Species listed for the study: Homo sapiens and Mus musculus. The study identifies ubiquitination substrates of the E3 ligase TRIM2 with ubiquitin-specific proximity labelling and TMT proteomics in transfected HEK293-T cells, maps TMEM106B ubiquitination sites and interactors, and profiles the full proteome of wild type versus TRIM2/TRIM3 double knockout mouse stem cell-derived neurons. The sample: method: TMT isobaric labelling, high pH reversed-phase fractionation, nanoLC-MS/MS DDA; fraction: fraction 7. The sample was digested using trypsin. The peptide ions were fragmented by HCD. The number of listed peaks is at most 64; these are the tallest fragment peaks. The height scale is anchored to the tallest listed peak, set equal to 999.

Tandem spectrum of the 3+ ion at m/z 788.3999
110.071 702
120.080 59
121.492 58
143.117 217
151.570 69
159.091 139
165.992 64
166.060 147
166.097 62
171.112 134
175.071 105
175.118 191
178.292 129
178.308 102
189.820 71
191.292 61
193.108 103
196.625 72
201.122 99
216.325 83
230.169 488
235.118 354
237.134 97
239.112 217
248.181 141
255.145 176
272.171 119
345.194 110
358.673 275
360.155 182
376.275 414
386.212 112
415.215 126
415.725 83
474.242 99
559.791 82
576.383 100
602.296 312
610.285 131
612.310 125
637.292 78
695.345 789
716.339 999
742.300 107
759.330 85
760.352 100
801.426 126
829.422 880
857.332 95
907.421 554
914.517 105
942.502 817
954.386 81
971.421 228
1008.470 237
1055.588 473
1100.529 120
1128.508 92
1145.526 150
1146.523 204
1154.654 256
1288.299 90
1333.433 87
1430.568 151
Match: (tmt)-DEQNLLLVHTPDM(ox)PENPR
Confidence in the match: confident, 99%
PTMs: a TMT 6/10/11-plex tag on the N-terminus and oxidation on M13
Molecular formula: C98[13C]4H164N27[15N]O34S
Mass error: -0.5 ppm
Matched intensity: 65%
Order not fixed by the main ion series: H9-T10, P11-M13, P14-E15
Fragment matches:
110.071 702 imm(H)
120.080 59 unknown
121.492 58 unknown
143.117 217 unknown
151.570 69 unknown
159.091 139 unknown
165.992 64 unknown
166.060 147 unknown
166.097 62 unknown
171.112 134 unknown
175.071 105 unknown
175.118 191 y1
178.292 129 unknown
178.308 102 unknown
189.820 71 unknown
191.292 61 unknown
193.108 103 unknown
196.625 72 unknown
201.122 99 unknown
216.325 83 unknown
230.169 488 tag ion
235.118 354 unknown
237.134 97 int. VH
239.112 217 int. HT
248.181 141 unknown
255.145 176 y2-NH3
272.171 119 y2
345.194 110 b1
358.673 275 unknown
360.155 182 unknown
376.275 414 unknown
386.212 112 y3
415.215 126 unknown
415.725 83 unknown
474.242 99 b2
559.791 82 unknown
576.383 100 unknown
602.296 312 b3
610.285 131 unknown
612.310 125 y5
637.292 78 unknown
695.345 789 y6-CH4SO
716.339 999 b4
742.300 107 unknown
759.330 85 unknown
760.352 100 unknown
801.426 126 a5
829.422 880 b5
857.332 95 unknown
907.421 554 y8-CH4SO
914.517 105 a6
942.502 817 b6
954.386 81 y8-NH3
971.421 228 y8
1008.470 237 y9-CH4SO
1055.588 473 b7
1100.529 120 unknown
1128.508 92 unknown
1145.526 150 y10-CH4SO
1146.523 204 y10-CH4SO isotope
1154.654 256 b8
1288.299 90 unknown
1333.433 87 unknown
1430.568 151 unknown